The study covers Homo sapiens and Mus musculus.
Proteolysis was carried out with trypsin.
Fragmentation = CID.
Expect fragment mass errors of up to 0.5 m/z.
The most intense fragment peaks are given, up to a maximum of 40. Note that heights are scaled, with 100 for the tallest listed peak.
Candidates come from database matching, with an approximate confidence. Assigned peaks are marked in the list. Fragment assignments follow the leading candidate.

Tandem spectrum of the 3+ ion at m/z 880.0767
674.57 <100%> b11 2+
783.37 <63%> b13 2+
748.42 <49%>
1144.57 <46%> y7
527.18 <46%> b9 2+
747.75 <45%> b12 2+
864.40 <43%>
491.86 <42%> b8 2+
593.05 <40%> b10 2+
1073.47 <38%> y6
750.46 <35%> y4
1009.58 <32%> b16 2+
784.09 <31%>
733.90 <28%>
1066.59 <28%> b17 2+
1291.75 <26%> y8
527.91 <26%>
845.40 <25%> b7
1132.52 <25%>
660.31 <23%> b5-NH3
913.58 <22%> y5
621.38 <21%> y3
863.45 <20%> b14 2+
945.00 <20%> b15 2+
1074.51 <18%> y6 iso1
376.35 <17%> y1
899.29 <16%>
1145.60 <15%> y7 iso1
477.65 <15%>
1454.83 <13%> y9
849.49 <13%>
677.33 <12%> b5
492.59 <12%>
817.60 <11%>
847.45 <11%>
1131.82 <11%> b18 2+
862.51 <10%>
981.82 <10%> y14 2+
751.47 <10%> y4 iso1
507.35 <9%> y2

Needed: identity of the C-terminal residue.
Lysine (K).

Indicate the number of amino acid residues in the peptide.
The peptide has 19 residues.

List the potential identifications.
(tmt)-MMGAGPAHAMYFAC(cam)YENMK(tmt)
Confidence in the match: 0.99
Other possibilities: none

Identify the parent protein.
Mitoferrin-1 (Slc25a37, Q920G8, Mus musculus), residues 111 to 129.

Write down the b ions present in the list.
b5, b7, b8, b9, b10, b11, b12, b13, b14, b15, b16, b17 and b18.

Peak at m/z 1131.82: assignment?
Ion b18 2+ is the peak at m/z 1131.82: the first 18 residues (MMGAGPAHAMYFACYENM), charge 2+.

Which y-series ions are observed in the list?
y1, y2, y3, y4, y5, y6, y7, y8, y9 and y14.